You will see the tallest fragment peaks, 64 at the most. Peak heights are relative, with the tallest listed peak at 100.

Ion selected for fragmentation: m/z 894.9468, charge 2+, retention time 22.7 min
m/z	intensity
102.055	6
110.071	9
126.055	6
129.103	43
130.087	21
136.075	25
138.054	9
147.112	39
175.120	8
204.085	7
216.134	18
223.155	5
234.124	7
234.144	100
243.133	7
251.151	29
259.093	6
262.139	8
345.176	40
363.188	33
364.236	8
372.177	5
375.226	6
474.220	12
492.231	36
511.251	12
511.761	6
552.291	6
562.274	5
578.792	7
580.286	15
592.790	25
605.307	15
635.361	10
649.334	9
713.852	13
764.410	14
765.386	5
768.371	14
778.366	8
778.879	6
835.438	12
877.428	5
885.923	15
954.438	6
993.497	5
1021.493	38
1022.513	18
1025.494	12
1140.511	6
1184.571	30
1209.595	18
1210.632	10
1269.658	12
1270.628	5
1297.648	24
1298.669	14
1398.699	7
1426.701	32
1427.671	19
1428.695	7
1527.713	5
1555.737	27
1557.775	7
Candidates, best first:
1. LHLRDEAGEYLEESK (prob. 0.99)
Modified residues: none; Formula: C77H121N21O28; Error: +5.6 ppm; Share of listed intensity explained: 78%; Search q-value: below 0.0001; Precursor neutral mass: 1787.879 Da
Annotation:
147.112,y(1)
234.144,y(2)
363.188,y(3)
492.231,y(4)
605.307,y(5)
768.371,y(6)
954.438,y(8)
1025.494,y(9)
251.151,b(2)
364.236,b(3)
635.361,b(5)
764.410,b(6)
835.438,b(7)
1021.493,b(9)
511.251,b(9)++
1184.571,b(10)
592.790,b(10)++
1297.648,b(11)
649.334,b(11)++
1426.701,b(12)
713.852,b(12)++
1555.737,b(13)
778.366,b(13)++
129.103,y(1)-H2O
130.087,y(1)-NH3
216.134,y(2)-H2O
345.176,y(3)-H2O
474.220,y(4)-H2O
223.155,a(2)
1269.658,a(11)
1398.699,a(12)
885.923,p-H2O++
243.133,LE internal
259.093,EE internal
372.177,LEE internal
102.055,Imm-E
110.071,Imm-H
136.075,Imm-Y

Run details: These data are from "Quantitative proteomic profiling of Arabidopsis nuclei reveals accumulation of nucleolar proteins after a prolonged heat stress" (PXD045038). Species of origin: Arabidopsis thaliana. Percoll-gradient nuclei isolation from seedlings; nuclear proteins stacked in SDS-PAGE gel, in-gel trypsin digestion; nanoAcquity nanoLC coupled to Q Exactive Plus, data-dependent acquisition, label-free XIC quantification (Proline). Sample conditions: strain: Col-0; material: seedling nuclei; time: 15-day-old seedlings; medium: MS medium with 1% sucrose; extract: nuclear protein extract. Digestion of the proteins employed trypsin. MS used: Q Exactive Plus.